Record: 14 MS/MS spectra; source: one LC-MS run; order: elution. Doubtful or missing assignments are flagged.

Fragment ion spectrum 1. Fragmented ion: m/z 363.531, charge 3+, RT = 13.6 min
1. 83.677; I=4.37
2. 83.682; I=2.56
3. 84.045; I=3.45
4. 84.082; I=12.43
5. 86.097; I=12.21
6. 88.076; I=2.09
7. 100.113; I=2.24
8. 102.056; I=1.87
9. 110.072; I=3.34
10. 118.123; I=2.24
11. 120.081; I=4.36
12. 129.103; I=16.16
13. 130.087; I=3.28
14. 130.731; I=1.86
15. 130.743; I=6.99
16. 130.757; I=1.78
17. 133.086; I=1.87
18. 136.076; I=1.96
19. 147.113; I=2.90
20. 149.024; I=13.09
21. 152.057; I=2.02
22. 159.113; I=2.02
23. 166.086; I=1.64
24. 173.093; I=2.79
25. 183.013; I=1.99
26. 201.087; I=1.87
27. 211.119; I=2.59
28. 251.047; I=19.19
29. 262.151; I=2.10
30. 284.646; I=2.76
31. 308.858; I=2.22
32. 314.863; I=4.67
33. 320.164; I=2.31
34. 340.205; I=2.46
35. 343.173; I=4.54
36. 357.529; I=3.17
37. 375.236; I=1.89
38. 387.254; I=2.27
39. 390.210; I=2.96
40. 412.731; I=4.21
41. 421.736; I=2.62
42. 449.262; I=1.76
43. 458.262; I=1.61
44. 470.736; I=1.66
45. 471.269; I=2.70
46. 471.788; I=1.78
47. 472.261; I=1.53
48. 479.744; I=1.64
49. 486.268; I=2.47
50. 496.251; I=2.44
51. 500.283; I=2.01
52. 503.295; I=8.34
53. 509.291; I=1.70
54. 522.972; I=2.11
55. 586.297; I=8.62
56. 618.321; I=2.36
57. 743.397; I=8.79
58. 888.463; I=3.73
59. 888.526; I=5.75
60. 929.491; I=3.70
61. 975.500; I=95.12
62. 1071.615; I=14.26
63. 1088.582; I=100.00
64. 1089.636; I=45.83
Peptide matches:
1) ARDKDQRSL (very likely)
Bonds covered: 4 of 8
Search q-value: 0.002
Peak labels:
1088.582 → precursor
84.082 → imm. K-NH3
86.097 → imm. L/I
586.297 → b5
503.295 → y4
343.173 → b3
84.045 → imm. Q-NH3
357.529 → precursor-H2O+++
284.646 → b5-H2O++
471.269 → b4
211.119 → b2-NH3
486.268 → y4-NH3
618.321 → y5
375.236 → y3
470.736 → b8-NH3++

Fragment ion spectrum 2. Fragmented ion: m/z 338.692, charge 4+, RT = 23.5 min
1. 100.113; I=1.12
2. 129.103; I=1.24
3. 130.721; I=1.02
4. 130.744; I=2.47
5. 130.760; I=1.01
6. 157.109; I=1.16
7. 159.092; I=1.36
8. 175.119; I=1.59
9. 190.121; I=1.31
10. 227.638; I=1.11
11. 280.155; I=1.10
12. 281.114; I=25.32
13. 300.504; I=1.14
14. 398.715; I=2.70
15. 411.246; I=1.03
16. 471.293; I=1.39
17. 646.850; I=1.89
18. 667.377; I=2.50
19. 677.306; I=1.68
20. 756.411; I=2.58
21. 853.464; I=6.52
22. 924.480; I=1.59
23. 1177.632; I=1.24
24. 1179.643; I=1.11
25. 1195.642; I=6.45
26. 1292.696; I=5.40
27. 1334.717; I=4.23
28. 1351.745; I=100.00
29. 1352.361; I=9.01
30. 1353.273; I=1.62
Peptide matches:
1) RRWWKYMIL (very likely)
Bonds covered: 4 of 8
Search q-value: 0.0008
Peak labels:
1351.745 → precursor
853.464 → y6
1195.642 → y8
398.715 → b5-NH3++
667.377 → y5
471.293 → a3
159.092 → imm. W
157.109 → b2++

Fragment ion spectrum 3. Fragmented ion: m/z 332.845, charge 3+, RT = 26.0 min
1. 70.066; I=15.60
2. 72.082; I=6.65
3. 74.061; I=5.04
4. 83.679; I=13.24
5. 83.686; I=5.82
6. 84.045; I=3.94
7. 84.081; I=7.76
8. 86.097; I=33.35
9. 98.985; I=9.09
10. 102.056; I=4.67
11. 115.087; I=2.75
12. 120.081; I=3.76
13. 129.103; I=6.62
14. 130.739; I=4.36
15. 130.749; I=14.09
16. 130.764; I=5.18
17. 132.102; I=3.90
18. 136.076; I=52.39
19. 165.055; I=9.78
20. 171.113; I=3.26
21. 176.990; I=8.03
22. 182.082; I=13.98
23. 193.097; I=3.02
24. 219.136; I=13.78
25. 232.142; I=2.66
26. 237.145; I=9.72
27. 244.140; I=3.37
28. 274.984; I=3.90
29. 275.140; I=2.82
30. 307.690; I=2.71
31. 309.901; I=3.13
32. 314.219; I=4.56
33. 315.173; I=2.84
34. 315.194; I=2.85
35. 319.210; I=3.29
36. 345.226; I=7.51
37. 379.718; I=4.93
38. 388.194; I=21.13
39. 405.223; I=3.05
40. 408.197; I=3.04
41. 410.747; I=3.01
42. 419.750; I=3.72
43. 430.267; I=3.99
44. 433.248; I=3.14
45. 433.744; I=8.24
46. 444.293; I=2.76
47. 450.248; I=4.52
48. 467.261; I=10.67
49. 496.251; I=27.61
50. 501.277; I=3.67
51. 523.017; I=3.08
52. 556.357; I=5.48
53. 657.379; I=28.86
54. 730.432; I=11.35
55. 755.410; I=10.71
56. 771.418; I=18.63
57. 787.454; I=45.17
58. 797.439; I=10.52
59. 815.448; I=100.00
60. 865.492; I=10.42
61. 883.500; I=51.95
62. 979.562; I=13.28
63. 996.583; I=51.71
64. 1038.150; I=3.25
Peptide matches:
1) SRSGIRTGY (near certain)
Bonds covered: 6 of 8
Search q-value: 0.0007
Peak labels:
815.448 → b8
136.076 → imm. Y
787.454 → a8
86.097 → imm. L/I
657.379 → b6
496.251 → y4
388.194 → b4
182.082 → y1
797.439 → b8-H2O
74.061 → imm. T
379.718 → b7++
501.277 → b5
244.140 → b2

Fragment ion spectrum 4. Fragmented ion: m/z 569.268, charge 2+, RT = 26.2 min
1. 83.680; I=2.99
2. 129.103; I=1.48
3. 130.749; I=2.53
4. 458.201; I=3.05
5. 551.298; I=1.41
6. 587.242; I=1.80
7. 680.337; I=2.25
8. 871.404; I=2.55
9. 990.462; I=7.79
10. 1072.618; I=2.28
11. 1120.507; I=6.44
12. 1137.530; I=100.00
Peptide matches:
1) REGDEQRTF (very likely)
Bonds covered: 3 of 8
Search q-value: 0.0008
Peak labels:
1137.530 → precursor
458.201 → b4
871.404 → b7
680.337 → y5
587.242 → b5
551.298 → y4

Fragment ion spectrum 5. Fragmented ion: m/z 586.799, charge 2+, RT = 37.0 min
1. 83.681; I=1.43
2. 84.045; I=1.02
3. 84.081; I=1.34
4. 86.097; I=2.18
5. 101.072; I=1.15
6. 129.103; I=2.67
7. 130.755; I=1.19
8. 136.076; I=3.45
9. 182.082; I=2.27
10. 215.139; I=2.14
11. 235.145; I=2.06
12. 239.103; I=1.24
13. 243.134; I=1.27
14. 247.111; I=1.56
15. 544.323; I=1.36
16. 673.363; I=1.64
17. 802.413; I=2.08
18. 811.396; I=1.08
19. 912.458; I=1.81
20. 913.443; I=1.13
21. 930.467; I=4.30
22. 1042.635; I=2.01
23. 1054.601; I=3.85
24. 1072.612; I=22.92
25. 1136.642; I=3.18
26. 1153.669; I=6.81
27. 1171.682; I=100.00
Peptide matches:
1) LEQEEQQRL (likely)
2) LEQERQQEI (long shot)
The fragments do not clearly separate these candidates.
Peak labels (best match):
930.467 → y7
86.097 → imm. L/I
215.139 → a2
802.413 → y6
912.458 → y7-H2O
673.363 → y5
544.323 → y4
243.134 → b2
101.072 → imm. Q
913.443 → y7-NH3
84.045 → imm. E-H2O

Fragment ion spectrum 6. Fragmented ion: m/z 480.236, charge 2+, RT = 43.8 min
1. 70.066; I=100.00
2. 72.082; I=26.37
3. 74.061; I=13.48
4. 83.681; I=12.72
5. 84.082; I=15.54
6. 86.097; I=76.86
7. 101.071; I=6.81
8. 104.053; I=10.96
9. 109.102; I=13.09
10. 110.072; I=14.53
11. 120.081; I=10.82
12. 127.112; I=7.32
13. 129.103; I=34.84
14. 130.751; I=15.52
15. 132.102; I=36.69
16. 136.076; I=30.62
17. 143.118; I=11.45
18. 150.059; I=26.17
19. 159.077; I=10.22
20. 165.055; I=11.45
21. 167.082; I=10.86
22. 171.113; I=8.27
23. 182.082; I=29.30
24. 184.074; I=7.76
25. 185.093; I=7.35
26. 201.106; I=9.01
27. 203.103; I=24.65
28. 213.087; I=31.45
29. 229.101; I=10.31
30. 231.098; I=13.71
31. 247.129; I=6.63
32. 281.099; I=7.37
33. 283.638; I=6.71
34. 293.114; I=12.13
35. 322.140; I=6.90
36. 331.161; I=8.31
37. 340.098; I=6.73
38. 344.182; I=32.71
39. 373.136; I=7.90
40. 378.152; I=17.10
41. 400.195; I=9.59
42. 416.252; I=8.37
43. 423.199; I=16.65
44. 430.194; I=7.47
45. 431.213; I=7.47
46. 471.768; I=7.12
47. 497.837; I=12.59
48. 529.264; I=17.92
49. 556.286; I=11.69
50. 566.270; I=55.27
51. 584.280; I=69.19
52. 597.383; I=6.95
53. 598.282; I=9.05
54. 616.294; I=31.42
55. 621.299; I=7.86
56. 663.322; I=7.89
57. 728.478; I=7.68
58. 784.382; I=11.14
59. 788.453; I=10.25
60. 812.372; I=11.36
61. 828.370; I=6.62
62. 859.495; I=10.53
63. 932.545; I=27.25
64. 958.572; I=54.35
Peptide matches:
1) GEKDVSPDL (near certain)
Bonds covered: 5 of 8
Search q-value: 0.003
Peak labels:
70.066 → imm. P
86.097 → imm. L/I
132.102 → y1
344.182 → y3
616.294 → b6
72.082 → imm. V
529.264 → b5
84.082 → imm. K-NH3
159.077 → a2
598.282 → b6-H2O
430.194 → b4
431.213 → y4
247.129 → y2
828.370 → b8

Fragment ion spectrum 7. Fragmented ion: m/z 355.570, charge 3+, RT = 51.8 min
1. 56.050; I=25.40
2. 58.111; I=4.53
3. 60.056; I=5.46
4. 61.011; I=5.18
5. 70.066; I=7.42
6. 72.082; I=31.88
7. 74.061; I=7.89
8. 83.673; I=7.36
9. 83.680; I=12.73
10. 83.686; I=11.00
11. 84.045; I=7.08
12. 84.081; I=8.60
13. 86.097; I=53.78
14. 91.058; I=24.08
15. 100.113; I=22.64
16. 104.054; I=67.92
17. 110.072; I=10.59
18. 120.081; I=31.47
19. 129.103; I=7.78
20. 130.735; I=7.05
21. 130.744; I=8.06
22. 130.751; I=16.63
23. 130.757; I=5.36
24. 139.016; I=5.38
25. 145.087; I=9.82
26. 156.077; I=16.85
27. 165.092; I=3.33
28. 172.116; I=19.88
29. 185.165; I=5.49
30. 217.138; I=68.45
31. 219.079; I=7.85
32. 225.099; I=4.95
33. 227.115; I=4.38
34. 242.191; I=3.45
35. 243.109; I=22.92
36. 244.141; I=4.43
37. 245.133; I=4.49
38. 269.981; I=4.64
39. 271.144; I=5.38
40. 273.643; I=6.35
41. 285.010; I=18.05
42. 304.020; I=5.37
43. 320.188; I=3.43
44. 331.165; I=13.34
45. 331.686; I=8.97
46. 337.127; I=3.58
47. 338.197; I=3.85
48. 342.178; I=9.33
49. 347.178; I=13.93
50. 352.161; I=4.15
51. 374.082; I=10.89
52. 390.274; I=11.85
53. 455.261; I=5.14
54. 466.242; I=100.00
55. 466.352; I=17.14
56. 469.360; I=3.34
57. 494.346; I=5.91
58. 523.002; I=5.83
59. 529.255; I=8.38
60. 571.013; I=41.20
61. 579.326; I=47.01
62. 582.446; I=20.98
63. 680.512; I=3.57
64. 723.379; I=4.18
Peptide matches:
1) KRILVLVSH (near certain)
Bonds covered: 4 of 8
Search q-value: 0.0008
Peak labels:
86.097 → imm. L/I
72.082 → imm. V
243.109 → y2
156.077 → y1
110.072 → imm. H
342.178 → y3
84.081 → imm. K-NH3
494.346 → b4-NH3
455.261 → y4
225.099 → y2-H2O

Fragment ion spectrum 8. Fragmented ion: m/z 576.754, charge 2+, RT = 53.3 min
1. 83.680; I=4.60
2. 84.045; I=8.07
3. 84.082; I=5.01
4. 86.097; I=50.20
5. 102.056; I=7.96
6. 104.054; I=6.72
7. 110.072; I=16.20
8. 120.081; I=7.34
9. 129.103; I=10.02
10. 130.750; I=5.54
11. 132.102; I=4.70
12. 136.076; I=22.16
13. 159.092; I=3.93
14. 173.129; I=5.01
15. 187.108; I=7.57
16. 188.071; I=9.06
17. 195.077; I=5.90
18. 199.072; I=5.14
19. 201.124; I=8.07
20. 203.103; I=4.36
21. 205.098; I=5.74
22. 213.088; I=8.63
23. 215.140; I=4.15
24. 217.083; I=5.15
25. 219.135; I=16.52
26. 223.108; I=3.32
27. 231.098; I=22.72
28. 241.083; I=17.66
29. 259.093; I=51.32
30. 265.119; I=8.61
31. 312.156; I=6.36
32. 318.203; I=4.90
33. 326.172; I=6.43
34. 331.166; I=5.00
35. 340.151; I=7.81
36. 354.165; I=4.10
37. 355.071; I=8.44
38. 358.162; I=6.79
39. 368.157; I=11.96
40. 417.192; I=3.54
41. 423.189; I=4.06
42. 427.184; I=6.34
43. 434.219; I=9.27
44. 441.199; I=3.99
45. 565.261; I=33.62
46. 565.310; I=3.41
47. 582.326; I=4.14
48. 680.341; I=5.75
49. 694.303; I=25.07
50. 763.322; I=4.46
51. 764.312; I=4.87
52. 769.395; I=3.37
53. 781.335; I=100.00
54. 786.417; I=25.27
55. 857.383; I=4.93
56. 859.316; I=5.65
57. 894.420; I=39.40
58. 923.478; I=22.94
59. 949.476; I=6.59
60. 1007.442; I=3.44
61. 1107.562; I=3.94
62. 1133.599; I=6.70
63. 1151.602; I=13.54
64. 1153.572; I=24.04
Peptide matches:
1) EEISEMRQM (near certain)
Bonds covered: 5 of 8
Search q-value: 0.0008
Peak labels:
781.335 → y6
259.093 → b2
86.097 → imm. L/I
894.420 → y7
565.261 → y4
694.303 → y5
231.098 → a2
241.083 → b2-H2O
434.219 → y3
84.045 → imm. E-H2O
201.124 → int(IS)
102.056 → a1
104.054 → imm. M
217.083 → int(SE)
199.072 → int(SE-H2O)
173.129 → int(IS-CO)
857.383 → b7-H2O
764.312 → y6-NH3
763.322 → y6-H2O
354.165 → b3-H2O
441.199 → b4-H2O
417.192 → y3-NH3
Probably mixed in: TEHPKINEW [z=2] - y1 205.098, b3 368.157, y6 786.417, y7 923.478, b8 949.476

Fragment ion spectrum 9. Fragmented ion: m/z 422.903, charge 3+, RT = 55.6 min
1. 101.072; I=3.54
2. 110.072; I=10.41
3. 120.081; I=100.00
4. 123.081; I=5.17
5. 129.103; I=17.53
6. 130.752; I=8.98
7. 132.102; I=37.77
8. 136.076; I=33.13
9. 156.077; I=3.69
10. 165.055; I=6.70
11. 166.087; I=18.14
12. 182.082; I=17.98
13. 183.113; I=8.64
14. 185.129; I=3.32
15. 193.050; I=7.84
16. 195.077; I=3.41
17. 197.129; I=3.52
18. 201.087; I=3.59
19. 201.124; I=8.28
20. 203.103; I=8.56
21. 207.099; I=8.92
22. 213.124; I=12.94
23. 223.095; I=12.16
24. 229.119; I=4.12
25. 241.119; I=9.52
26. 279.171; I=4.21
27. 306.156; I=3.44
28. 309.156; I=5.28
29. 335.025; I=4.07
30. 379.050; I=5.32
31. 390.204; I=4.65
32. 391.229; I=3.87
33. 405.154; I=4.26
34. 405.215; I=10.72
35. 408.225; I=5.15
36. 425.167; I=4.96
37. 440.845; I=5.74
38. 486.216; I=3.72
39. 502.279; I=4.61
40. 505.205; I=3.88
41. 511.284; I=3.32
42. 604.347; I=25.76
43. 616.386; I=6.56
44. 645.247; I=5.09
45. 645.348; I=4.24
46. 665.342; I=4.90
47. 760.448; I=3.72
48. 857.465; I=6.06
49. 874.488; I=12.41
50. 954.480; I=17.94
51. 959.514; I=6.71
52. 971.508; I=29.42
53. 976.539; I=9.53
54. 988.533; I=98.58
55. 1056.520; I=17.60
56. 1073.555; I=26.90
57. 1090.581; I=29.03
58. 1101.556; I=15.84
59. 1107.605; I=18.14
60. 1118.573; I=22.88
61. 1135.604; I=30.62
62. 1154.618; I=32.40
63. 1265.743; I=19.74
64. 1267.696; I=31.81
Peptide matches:
1) KRFKEANNFL (very likely)
Bonds covered: 4 of 9
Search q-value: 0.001
Peak labels:
120.081 → imm. F
988.533 → b8
132.102 → y1
1135.604 → b9
971.508 → b8-NH3
1118.573 → b9-NH3
1107.605 → a9
874.488 → b7
405.215 → int(FKE)
857.465 → b7-NH3
279.171 → y2
760.448 → b6

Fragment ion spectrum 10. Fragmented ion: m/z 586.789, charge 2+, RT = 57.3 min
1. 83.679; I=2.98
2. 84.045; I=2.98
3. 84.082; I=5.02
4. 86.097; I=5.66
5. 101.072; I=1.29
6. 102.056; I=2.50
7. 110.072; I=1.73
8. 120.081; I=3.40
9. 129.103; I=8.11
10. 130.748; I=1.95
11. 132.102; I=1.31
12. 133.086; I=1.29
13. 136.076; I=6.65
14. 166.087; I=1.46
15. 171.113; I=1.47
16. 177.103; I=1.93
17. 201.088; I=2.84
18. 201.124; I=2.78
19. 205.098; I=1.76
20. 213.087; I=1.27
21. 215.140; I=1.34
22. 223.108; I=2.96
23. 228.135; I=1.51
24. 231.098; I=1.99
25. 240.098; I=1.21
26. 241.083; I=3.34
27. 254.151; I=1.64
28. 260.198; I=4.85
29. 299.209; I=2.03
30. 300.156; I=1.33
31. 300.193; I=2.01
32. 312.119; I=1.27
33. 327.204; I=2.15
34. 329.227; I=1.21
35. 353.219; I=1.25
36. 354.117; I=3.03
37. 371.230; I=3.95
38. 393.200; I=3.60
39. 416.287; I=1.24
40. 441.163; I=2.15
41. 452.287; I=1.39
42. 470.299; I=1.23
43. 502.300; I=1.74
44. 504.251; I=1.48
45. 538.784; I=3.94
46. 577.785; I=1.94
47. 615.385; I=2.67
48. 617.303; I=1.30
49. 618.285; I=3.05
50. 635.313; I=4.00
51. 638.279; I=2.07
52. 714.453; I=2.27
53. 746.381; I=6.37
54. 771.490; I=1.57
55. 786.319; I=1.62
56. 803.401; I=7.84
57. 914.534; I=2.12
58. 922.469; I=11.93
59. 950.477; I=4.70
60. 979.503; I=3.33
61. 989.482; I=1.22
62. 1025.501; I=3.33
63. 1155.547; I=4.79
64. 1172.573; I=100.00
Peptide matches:
1) RETGSSKGFGF (very likely)
Bonds covered: 5 of 10
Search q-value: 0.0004
Peak labels:
1172.573 → precursor
803.401 → b8
746.381 → b7
84.082 → imm. K-NH3
950.477 → b9
393.200 → b8-H2O++
120.081 → imm. F
618.285 → b6
84.045 → imm. E-H2O
223.108 → y2
102.056 → imm. E
577.785 → precursor-H2O++
205.098 → y2-H2O
504.251 → b10++
166.087 → y1
989.482 → b10-H2O
Probably mixed in: EEAEVINQKL [z=2] - y1 132.102, y2 260.198, y4 502.300, y5 615.385, y6 714.453, y8 914.534

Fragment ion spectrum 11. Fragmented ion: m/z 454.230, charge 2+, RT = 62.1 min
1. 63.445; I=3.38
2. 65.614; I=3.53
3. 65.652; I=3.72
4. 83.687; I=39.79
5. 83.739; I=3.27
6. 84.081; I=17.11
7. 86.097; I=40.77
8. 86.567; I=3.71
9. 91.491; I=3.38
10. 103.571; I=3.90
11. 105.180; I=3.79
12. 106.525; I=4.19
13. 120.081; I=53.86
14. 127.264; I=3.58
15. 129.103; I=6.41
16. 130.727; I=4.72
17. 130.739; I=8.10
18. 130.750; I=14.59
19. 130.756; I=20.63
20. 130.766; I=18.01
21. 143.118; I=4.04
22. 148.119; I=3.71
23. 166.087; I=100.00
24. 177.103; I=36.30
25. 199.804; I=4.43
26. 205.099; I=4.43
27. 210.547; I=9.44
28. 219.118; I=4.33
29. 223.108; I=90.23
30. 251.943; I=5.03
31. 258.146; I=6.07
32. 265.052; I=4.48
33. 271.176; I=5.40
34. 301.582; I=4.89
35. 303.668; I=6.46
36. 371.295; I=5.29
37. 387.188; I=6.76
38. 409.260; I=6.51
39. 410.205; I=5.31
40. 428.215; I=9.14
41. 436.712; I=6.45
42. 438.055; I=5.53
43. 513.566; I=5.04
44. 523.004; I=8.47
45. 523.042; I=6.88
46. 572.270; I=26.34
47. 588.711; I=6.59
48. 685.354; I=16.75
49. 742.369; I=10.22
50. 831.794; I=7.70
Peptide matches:
1) KEEGAGLGF (near certain)
Bonds covered: 5 of 8
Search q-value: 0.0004
Peak labels:
166.087 → y1
223.108 → y2
120.081 → imm. F
86.097 → imm. L/I
572.270 → b6
84.081 → imm. K-NH3
685.354 → b7
742.369 → b8
387.188 → b3
258.146 → b2
205.099 → y2-H2O

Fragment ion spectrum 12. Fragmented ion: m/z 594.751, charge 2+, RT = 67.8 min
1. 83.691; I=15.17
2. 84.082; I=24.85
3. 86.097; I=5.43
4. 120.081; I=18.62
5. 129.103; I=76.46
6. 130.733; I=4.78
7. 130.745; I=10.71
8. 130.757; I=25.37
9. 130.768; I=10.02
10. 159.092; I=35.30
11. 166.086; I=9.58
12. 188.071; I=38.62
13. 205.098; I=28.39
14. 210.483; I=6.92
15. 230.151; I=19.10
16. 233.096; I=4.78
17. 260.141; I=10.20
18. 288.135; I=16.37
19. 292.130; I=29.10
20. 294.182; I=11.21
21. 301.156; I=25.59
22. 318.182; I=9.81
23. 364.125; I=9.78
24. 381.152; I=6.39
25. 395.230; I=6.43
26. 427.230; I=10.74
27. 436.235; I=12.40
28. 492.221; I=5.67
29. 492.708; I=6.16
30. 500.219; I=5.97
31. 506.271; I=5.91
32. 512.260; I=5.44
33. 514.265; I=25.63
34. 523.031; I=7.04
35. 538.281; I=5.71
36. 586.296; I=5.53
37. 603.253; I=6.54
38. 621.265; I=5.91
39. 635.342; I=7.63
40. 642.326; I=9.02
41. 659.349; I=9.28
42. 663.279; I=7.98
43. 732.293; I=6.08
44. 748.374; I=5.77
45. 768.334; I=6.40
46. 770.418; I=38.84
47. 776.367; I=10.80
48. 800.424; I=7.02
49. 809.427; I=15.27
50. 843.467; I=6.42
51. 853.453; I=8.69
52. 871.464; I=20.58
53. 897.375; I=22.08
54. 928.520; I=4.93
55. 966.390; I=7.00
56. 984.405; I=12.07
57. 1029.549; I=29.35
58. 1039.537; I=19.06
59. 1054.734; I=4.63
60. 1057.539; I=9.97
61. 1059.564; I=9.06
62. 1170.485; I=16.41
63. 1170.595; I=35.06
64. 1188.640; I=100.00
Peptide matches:
1) [-17.0265]-QDHKEFESW (near certain)
Bonds covered: 6 of 8
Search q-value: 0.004
Peak labels:
159.092 → imm. W
292.130 → y2
205.098 → y1
84.082 → imm. K-NH3
897.375 → b7
120.081 → imm. F
984.405 → b8
364.125 → b3
966.390 → b8-H2O
603.253 → b5-H2O
768.334 → b6
492.708 → b8++
621.265 → b5
492.221 → b4
Probably mixed in: EMKEYITKF [z=2] - y1 166.086, y2 294.182, y3 395.230, y6 800.424, y7 928.520, y8 1059.564

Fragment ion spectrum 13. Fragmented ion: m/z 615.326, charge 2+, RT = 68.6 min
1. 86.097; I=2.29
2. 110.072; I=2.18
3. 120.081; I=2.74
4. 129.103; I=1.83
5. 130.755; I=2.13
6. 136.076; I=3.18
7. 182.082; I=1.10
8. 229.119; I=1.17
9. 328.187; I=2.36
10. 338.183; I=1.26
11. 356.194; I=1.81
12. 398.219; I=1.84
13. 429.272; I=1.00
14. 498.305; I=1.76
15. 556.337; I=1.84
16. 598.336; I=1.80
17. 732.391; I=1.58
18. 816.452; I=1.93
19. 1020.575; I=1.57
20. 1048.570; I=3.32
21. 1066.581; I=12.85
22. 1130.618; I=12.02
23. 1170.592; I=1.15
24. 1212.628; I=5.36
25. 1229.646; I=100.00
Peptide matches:
1) RRLFPYSQY (toss-up)
Peak labels:
1229.646 → precursor
1048.570 → b8
136.076 → imm. Y
120.081 → imm. F
86.097 → imm. L/I
816.452 → b6-NH3
556.337 → b4-NH3
1020.575 → a8
182.082 → y1

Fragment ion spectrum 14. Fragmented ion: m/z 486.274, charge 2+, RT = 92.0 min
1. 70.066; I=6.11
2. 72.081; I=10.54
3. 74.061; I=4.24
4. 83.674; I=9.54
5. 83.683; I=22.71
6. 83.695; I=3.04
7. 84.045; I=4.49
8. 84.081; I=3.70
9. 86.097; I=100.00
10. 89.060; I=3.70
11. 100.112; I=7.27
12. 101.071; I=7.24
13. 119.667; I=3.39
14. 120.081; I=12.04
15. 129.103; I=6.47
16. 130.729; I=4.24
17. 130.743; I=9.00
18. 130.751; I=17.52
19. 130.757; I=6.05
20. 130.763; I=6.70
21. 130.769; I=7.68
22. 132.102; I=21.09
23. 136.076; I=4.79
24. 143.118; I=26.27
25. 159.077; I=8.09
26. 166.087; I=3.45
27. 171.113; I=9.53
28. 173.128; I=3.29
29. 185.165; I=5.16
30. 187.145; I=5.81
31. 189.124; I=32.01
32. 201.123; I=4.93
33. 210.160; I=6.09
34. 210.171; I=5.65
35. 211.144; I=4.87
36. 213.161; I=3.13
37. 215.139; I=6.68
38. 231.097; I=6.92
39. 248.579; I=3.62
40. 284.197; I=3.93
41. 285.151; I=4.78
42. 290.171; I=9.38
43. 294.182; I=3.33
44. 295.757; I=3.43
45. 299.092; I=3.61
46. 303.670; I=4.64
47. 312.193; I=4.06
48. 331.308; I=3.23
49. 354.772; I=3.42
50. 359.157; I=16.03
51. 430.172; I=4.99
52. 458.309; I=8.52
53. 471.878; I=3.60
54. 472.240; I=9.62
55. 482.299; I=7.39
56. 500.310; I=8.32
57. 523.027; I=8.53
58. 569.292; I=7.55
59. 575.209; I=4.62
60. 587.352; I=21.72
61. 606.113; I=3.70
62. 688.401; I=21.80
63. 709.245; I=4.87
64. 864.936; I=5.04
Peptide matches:
1) TEQLPLTGL (near certain)
Bonds covered: 7 of 8
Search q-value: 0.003
Peak labels:
86.097 → imm. L/I
189.124 → y2
132.102 → y1
359.157 → b3
472.240 → b4
171.113 → y2-H2O
290.171 → y3
500.310 → y5
569.292 → b5
482.299 → y5-H2O
101.071 → imm. Q
231.097 → b2
70.066 → imm. P
84.045 → imm. E-H2O
74.061 → a1
312.193 → int(PLT)
294.182 → int(PLT-H2O)

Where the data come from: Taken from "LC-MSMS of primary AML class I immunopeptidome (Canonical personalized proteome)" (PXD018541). Biological source: Homo sapiens. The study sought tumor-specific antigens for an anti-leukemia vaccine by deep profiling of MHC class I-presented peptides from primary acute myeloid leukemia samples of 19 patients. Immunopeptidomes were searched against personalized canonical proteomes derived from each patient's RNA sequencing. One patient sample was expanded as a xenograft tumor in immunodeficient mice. Recorded for this sample: material: xenograft tumor from NSG mouse; clinical group: acute myeloid leukemia; extract: MHC class I peptides. Digestion protocol: none (no protease). Note that the instrument was Q Exactive HF.